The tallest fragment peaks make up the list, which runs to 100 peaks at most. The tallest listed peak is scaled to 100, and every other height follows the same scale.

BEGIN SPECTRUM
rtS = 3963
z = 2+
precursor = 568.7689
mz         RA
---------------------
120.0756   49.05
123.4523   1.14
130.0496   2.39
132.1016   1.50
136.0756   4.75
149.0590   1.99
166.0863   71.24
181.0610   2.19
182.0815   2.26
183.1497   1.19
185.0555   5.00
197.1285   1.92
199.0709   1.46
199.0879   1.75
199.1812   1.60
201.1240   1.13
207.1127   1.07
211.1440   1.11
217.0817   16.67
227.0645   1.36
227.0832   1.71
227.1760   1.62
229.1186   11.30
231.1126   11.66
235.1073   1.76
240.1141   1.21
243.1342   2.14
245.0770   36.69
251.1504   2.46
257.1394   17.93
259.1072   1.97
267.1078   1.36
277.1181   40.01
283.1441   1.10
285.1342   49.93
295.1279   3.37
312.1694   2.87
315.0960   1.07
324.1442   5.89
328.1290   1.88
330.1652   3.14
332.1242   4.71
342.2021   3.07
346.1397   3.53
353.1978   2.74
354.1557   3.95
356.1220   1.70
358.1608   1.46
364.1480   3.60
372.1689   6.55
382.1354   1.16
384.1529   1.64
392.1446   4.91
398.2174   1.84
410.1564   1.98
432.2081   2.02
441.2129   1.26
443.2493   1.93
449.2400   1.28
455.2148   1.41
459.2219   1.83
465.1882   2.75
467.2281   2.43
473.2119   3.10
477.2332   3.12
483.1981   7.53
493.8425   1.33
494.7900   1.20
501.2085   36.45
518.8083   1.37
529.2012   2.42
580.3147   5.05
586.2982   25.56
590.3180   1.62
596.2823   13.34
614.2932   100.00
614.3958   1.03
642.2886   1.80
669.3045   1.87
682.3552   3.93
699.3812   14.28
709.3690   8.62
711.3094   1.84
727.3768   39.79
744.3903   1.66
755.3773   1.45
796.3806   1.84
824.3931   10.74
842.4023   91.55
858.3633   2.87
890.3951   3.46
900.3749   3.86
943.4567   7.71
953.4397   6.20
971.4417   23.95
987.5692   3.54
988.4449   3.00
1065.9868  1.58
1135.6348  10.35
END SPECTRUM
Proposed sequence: HFSELLDEF (99%)
Modifications: none | Chemical formula: C53H73N11O17 | Monoisotopic mass: 1135.5186 Da | Precursor error: +4.1 ppm | Bond coverage: 7 of 8 | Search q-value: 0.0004 | Observed mass: 1135.523 Da | Residues whose order the peaks leave open: H1-F2
Fragment annotation:
ion	m/z
b(5)	614.2932
b(7)	842.4023
y(1)	166.0863
b(2)	285.1342
y(2)-H2O	277.1181
b(6)	727.3768
internal DE	245.0770
b(4)	501.2085
a(5)	586.2982
b(8)	971.4417
a(2)	257.1394
internal SE	217.0817
a(6)	699.3812
b(5)-H2O	596.2823
internal LD	229.1186
b(7)-H2O	824.3931
b(6)-H2O	709.3690
a(8)	943.4567
b(4)-H2O	483.1981
b(3)	372.1689
b(8)-H2O	953.4397
y(3)-H2O	392.1446
b(3)-H2O	354.1557
internal FSE	364.1480
internal FSE-H2O	346.1397
y(2)	295.1279
internal SEL	330.1652
internal FSEL	477.2332
a(4)	473.2119
internal LLD	342.2021
internal EL	243.1342
y(3)	410.1564
internal SELL	443.2493
internal FS	235.1073
internal LL	227.1760
internal LL-CO	199.1812
internal SE-H2O	199.0709
internal LDE	358.1608
internal DE-H2O	227.0645
internal LD-CO	201.1240
internal FS-CO	207.1127

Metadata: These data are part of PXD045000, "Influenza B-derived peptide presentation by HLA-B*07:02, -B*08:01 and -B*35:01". This sample is of Homo sapiens origin. Conditions of this sample: strain: C1R.B*35:01; material: B-lymphoblastoid cells; genotype: transfected with HLA-B*35:01; treatment: uninfected; extract: HLA class I peptides immunopurified with W6/32 antibody; fraction: pool 4. Digestion enzyme: none used. Tandem mass spectra were obtained on Q Exactive.